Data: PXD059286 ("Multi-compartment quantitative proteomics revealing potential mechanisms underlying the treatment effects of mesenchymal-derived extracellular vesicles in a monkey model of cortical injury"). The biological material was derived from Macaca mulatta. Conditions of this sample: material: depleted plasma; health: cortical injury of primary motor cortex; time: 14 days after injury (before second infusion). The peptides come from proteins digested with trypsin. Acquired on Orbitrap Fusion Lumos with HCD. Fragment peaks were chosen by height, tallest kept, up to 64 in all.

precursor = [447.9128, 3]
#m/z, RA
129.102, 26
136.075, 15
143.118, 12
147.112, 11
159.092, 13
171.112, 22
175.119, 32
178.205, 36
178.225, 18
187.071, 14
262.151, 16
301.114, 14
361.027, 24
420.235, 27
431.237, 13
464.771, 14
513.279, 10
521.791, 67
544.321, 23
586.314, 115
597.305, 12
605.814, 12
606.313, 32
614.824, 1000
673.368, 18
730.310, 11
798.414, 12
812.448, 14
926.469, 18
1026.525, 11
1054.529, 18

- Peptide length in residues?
  The peptide is 11 residues long.

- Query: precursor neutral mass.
  Taking the proton mass 1.00728 off the m/z and then multiplying by 3 gives 1340.717 Da.

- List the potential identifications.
  IGENVRELQQR
Conf.: 99%
Lower-ranked matches: none found

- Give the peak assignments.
  143.118 a2, 171.112 b2, 175.119 y1, 187.071 int(GE), 301.114 int(GEN), 431.237 y3, 464.771 y7^2, 513.279 y8-NH3^2, 521.791 y8^2, 544.321 y4, 586.314 y9^2, 605.814 y10-H2O^2, 606.313 y10-NH3^2, 614.824 y10^2, 673.368 y5, 798.414 b7, 812.448 y6-NH3

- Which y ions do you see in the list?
  y1, y3, y4, y5, y7, y8, y9 and y10.